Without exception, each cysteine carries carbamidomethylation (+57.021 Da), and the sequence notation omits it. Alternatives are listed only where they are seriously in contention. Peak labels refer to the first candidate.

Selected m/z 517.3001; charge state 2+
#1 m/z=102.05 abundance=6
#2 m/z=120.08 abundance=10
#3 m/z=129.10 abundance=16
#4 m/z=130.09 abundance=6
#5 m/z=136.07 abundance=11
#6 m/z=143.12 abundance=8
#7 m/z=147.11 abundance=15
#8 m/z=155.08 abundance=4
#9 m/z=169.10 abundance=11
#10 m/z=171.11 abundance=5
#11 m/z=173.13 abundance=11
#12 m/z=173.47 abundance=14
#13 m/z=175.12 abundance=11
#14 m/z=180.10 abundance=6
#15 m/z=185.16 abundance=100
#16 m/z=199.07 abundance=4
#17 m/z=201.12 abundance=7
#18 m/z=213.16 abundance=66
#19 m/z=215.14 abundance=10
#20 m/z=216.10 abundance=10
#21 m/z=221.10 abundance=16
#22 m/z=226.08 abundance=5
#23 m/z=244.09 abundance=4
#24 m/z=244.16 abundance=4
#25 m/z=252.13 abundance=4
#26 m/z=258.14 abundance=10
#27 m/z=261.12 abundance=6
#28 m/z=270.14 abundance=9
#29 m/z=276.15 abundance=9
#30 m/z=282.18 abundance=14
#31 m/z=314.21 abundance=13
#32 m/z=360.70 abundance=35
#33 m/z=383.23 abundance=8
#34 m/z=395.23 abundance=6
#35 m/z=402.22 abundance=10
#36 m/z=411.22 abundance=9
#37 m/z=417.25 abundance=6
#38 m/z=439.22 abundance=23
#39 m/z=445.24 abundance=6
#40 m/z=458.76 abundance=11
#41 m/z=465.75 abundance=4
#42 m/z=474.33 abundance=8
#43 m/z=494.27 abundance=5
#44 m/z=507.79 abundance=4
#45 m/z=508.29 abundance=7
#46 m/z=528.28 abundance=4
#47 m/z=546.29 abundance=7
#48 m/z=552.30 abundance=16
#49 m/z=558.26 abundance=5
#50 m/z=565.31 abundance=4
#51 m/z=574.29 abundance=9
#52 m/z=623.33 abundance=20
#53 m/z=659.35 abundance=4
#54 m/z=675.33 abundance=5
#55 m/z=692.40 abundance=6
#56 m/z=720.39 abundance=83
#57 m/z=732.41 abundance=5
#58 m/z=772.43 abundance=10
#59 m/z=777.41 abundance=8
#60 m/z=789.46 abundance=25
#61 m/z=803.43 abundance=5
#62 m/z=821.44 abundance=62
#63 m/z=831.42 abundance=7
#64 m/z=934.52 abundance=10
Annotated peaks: 147.11 [y1 +K], 276.15 [y2 +E], 439.22 [y3 +Y], 552.30 [y4 +L], 623.33 [y5 +A], 720.39 [y6 +P], 360.70 [y6(2+)], 821.44 [y7 +T], 411.22 [y7(2+)], 934.52 [y8 +L], 213.16 [b2 +VL], 314.21 [b3 +T], 129.10 [y1-H2O], 130.09 [y1-NH3], 258.14 [y2-H2O], 803.43 [y7-H2O], 402.22 [y7-H2O(2+)], 458.76 [y8-H2O(2+)], 185.16 [a2], 508.29 [prec-H2O(2+)], 169.10 [PA internal], 215.14 [LT internal], 252.13 [TPA-H2O internal], 270.14 [TPA internal], 282.18 [PAL internal], 383.23 [LTPA internal], 445.24 [PALY internal], 574.29 [PALYE internal], 102.05 [imm E], 136.07 [imm Y]
Possible identities:
1. VLTPALYEK (99%)
Modified residues: none | Formula: C49H80N10O14 | Calculated monoisotopic mass: 1032.5855 Da | Bonds covered: 8 of 8 | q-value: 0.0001 | Residues the ladder does not order: none

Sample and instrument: Sample origin: Labeo rohita. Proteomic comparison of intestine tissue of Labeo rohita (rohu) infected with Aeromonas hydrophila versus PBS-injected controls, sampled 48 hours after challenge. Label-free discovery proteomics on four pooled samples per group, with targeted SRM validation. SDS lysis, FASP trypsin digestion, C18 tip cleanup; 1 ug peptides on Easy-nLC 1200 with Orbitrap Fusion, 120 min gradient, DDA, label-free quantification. Sample conditions: material: intestine tissue; treatment: vehicle (PBS injection); time: 48 hours post infection. The digest was prepared with trypsin. Spectra from Orbitrap Fusion, fragmentation method HCD.